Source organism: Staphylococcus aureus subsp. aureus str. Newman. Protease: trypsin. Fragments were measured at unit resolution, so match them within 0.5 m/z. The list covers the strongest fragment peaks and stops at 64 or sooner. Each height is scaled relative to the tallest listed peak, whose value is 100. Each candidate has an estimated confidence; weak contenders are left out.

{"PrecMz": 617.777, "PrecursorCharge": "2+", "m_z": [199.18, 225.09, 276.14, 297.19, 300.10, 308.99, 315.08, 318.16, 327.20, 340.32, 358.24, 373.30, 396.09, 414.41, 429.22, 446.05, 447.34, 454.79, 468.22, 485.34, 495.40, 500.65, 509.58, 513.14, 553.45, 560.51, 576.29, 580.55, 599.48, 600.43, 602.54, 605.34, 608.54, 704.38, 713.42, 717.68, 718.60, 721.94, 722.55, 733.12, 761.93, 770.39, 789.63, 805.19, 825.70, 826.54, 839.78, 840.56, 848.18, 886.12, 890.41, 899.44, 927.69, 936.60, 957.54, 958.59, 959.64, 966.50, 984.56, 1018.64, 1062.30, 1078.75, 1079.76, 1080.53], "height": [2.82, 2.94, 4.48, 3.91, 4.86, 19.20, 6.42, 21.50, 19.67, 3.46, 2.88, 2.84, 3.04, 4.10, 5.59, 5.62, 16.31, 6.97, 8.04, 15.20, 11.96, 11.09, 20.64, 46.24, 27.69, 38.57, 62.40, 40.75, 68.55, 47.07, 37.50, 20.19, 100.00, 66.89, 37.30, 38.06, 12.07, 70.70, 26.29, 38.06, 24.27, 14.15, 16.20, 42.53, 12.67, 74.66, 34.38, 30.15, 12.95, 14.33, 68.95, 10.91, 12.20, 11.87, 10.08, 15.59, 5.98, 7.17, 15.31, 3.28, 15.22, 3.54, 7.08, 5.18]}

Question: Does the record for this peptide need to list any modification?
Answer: Yes, the following: a heavy SILAC label on K9.

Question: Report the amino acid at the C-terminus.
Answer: K = lysine.

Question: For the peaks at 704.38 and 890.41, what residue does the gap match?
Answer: Subtraction gives 186.03, which matches the residue mass of tryptophan (W) (186.08).

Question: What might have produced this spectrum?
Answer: ESQWQEEYK[Label:13C(6)15N(2)] (prob. 99%)

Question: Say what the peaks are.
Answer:
199.18 → b2-H2O
300.10 → y2-H2O
318.16 → y2
327.20 → b3-H2O
429.22 → y3-H2O
446.05 → y6²⁺
447.34 → y3
513.14 → b4-H2O
553.45 → y8²⁺
576.29 → y4
608.54 → p-H2O²⁺
704.38 → y5
770.39 → b6-H2O
890.41 → y6
899.44 → b7-H2O
1018.64 → y7
1062.30 → b8-H2O

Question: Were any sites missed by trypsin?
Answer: None present.

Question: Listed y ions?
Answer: y2, y3, y4, y5, y6, y7 and y8.

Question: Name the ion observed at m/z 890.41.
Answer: m/z 890.41 corresponds to y6, i.e. the last 6 residues (WQEEYK), charge 1+.